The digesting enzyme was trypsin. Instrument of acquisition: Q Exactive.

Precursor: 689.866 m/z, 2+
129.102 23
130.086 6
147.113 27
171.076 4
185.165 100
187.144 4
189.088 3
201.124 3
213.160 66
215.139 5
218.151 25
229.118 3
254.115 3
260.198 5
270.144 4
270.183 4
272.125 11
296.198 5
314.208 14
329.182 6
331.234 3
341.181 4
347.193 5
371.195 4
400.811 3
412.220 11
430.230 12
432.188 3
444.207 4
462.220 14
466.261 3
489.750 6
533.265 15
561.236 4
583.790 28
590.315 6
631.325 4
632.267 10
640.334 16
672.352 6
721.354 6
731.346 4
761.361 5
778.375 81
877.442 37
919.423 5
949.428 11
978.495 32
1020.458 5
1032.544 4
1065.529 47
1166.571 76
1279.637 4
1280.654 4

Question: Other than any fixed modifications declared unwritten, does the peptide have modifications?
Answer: Modifications to report: none.

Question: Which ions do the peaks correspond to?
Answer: 147.113 y(1); 218.151 y(2); 347.193 y(3); 462.220 y(4); 590.315 y(5); 721.354 y(6); 778.375 y(7); 877.442 y(8); 978.495 y(9); 489.750 y(9)++; 1065.529 y(10); 533.265 y(10)++; 1166.571 y(11); 583.790 y(11)++; 640.334 y(12)++; 213.160 b(2); 314.208 b(3); 1032.544 b(10); 129.102 y(1)-H2O; 130.086 y(1)-NH3; 201.124 y(2)-NH3; 329.182 y(3)-H2O; 444.207 y(4)-H2O; 631.325 y(12)-H2O++; 296.198 b(3)-H2O; 185.165 a(2); 171.076 int. TS-H2O; 187.144 int. LT-CO; 189.088 int. TS; 215.139 int. LT; 432.188 int. GMKD

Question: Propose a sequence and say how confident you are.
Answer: VLTSTVGMKDEAK
P(correct): 0.99